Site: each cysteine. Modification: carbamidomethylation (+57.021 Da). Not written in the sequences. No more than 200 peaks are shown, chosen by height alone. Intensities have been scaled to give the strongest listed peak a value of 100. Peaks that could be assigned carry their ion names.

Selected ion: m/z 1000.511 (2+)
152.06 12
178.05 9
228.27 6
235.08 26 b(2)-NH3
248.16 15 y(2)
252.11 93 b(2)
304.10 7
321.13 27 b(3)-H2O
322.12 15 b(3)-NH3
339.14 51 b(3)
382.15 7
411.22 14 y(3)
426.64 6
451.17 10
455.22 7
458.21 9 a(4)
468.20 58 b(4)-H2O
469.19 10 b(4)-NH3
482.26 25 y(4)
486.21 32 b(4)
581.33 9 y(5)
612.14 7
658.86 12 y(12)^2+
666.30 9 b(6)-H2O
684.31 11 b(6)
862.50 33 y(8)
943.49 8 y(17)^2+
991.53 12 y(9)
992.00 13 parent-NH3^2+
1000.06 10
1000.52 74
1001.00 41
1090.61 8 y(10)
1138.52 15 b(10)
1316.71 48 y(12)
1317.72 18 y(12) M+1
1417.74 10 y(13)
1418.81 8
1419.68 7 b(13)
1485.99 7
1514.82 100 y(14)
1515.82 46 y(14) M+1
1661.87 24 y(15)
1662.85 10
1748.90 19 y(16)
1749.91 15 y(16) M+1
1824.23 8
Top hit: NHSFPTPEVEPAIVAYTK
Est. probability: 99%
Other candidates: none found
Modified residues: none | Share of listed intensity explained: 78% | Bond coverage: 13 of 17 | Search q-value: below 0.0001 | Taxon: Staphylococcus aureus | Order not shown by the fragments: P7-E8, P11-I13, T17-K18

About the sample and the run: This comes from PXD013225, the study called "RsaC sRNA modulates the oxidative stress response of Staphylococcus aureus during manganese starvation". The sample analysed here came from Staphylococcus aureus. Recorded for this sample: material: cytoplasmic proteins; method: label-free nanoLC-MS/MS. Digestion enzyme: trypsin.